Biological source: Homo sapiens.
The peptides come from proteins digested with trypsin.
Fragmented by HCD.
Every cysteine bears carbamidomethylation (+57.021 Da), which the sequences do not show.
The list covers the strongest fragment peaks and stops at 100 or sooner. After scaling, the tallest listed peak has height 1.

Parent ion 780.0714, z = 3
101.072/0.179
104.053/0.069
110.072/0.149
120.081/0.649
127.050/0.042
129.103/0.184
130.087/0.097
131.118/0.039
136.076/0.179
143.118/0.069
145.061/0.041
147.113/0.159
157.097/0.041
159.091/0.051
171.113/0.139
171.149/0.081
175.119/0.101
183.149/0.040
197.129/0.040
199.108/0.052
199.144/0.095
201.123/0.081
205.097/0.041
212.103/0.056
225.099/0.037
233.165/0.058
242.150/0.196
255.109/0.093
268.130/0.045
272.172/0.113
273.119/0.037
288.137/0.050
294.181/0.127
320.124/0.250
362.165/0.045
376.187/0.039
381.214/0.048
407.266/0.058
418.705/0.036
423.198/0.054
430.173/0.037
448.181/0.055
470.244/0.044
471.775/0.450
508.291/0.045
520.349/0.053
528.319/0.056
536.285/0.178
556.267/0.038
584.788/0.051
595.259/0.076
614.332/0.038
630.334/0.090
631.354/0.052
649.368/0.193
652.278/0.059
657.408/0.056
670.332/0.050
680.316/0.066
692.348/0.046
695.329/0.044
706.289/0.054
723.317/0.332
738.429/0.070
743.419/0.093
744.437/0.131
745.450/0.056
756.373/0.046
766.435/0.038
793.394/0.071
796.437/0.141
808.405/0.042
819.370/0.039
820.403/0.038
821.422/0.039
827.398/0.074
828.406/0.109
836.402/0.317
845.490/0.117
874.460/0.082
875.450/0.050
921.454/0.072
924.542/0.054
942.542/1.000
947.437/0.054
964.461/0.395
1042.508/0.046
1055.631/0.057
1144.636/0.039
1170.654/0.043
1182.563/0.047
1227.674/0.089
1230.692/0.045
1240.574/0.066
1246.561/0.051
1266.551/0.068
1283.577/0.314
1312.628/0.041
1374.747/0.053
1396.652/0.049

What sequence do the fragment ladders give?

Given a precursor m/z of 780.0714 and a charge of 3+, the neutral mass equals 2337.192 Da.

Stepping through the y ions from the C-terminus, beginning from water plus a proton (19.018):
y1 147.113: +128.095 = K
y2 294.181: +147.068 = F
y3 407.266: +113.085 = L/I
y4 520.349: +113.083 = L/I
y5 657.408: +137.059 = H
y6 744.437: +87.029 = S
y7 845.490: +101.053 = T
y8 942.542: +97.052 = P
y9 1055.631: +113.089 = L/I
y10 1170.654: +115.023 = D
y11 1227.674: +57.020 = G
y12 1374.747: +147.073 = F
From the final y ion to the full peptide (MH+): 963.45 = a gap (residues unknown)

With a proton (1.007) as the starting point, the b ladder from the N-terminus reads:
b? 145.061: +144.054 = possibly G + S
b? 273.119: +128.058 = Q
b? 595.259: +322.140 = a gap (residues unknown)
b? 652.278: +57.019 = G
b? 723.317: +71.039 = A
b? 836.402: +113.085 = L/I
b? 964.461: +128.059 = Q
b? 1283.577: +319.116 = a gap (residues unknown)
b? 1396.652: +113.075 = L/I

What the steps support is {144.054}Q{322.140}GALQFGDLPTSHLLFK; they leave the rest open. Read L as L or I.

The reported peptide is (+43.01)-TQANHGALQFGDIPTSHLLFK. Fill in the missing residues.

144.054 = (+43.01)-T (calculated 144.053)
322.140 = ANH (calculated 322.139)
Calculated mass 2337.187 Da; observed 2337.192 Da.

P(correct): 0.99
Ion assignments: 101.072 (imm(Q)) | 110.072 (imm(H)) | 120.081 (imm(F)) | 129.103 (y(1)-H2O) | 130.087 (y(1)-NH3) | 145.061 (b(1)) | 147.113 (y(1)) | 171.113 (internal PT-CO) | 199.108 (internal PT) | 205.097 (internal FG) | 225.099 (internal SH) | 242.150 (internal LQ) | 255.109 (b(2)-H2O) | 273.119 (b(2)) | 294.181 (y(2)) | 320.124 (internal FGD) | 362.165 (b(7)++) | 407.266 (y(3)) | 418.705 (b(8)++) | 423.198 (internal PTSH) | 448.181 (internal QFGD) | 471.775 (y(8)++) | 520.349 (y(4)) | 528.319 (y(9)++) | 536.285 (internal PTSHL) | 556.267 (b(10)++) | 595.259 (b(5)) | 649.368 (internal PTSHLL) | 652.278 (b(6)) | 657.408 (y(5)) | 706.289 (b(7)-NH3) | 723.317 (b(7)) | 744.437 (y(6)) | 808.405 (a(8)) | 819.370 (b(8)-NH3) | 836.402 (b(8)) | 845.490 (y(7)) | 942.542 (y(8)) | 947.437 (b(9)-NH3) | 964.461 (b(9)) | 1055.631 (y(9)) | 1170.654 (y(10)) | 1227.674 (y(11)) | 1266.551 (b(12)-NH3) | 1283.577 (b(12)) | 1374.747 (y(12)) | 1396.652 (b(13))